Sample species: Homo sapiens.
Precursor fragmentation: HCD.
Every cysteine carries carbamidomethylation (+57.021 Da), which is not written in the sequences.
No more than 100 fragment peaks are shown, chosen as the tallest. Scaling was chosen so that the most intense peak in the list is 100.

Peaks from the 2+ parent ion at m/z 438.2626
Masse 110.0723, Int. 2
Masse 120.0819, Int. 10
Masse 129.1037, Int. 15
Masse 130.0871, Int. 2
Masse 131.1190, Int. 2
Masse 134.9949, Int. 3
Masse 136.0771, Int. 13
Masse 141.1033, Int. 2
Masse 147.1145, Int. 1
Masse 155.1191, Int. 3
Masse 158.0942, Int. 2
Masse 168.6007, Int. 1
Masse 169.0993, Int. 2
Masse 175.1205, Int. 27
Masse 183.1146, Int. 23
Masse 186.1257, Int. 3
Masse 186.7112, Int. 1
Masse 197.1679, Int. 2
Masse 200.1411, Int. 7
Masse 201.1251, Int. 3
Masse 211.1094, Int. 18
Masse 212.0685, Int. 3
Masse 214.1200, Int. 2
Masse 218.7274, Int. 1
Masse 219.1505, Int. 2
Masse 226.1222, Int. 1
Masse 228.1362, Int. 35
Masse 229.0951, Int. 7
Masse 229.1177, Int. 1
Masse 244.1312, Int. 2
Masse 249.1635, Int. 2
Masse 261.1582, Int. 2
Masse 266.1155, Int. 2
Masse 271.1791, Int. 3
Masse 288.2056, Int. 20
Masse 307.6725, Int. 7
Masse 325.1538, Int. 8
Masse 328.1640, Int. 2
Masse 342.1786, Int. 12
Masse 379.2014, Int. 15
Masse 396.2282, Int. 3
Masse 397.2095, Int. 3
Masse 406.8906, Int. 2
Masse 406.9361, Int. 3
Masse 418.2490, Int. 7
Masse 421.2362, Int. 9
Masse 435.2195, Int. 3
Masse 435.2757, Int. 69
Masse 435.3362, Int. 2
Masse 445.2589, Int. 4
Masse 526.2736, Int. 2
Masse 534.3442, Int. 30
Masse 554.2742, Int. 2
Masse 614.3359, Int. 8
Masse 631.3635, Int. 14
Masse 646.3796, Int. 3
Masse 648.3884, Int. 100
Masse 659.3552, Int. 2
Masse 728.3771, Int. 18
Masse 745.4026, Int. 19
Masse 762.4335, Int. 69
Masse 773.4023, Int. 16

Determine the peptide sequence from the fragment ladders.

Given a precursor m/z of 438.2626 and a charge of 2+, the neutral mass equals 874.511 Da.

The y series is read from the C-terminus and starts from water plus a proton (19.018):
y1 175.1205: +156.1027 = R
y2 288.2056: +113.0851 = L/I
y3 435.2757: +147.0701 = F
y4 534.3442: +99.0685 = V
y5 648.3884: +114.0442 = N
y6 762.4335: +114.0451 = N
Last y ion to whole peptide (MH+): 113.08 = L/I

b ladder (N-terminus first), start = proton (1.007):
b2 228.1362: +227.1289 = a gap, perhaps A + R, or L/I + N, or Q + V
b3 342.1786: +114.0424 = N

The match is the peptide LNNVFLR. Its calculated mass is 874.502 Da. The steps do not tell L from I, so the letters chosen there are not shown by the ladders.

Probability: 99%
Labelled peaks:
imm(F): 120.0819
y1-NH3: 158.0942
y1: 175.1205
int(NV-CO): 186.1257
a2: 200.1411
b2-NH3: 211.1094
int(NV): 214.1200
b2: 228.1362
int(NN): 229.0951
y2-NH3: 271.1791
y2: 288.2056
b3-NH3: 325.1538
int(NNV): 328.1640
b3: 342.1786
y3-NH3: 418.2490
y3: 435.2757
y4: 534.3442
y5-NH3: 631.3635
y5: 648.3884
y6-NH3: 745.4026
y6: 762.4335